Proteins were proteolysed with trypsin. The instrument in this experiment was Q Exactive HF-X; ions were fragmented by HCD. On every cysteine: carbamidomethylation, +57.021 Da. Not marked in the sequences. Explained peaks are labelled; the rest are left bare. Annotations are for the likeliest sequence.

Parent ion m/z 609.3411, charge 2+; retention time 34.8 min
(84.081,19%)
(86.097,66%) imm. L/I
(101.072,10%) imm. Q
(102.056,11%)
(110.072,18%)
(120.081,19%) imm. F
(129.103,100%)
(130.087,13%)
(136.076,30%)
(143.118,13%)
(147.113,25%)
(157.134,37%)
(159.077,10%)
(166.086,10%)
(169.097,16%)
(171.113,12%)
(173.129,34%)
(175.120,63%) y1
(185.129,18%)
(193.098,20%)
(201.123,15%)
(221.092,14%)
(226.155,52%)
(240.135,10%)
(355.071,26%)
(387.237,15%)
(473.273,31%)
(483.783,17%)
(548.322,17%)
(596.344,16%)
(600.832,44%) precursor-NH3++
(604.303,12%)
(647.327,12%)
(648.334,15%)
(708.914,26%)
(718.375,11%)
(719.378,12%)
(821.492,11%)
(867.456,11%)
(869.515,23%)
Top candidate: RTFQPSNLVR
Probability correct: 0.60
Other candidates: TGIVRERTER isolated at M+1 (0.05); something else (0.35)
Another sequence also explains some of the peaks.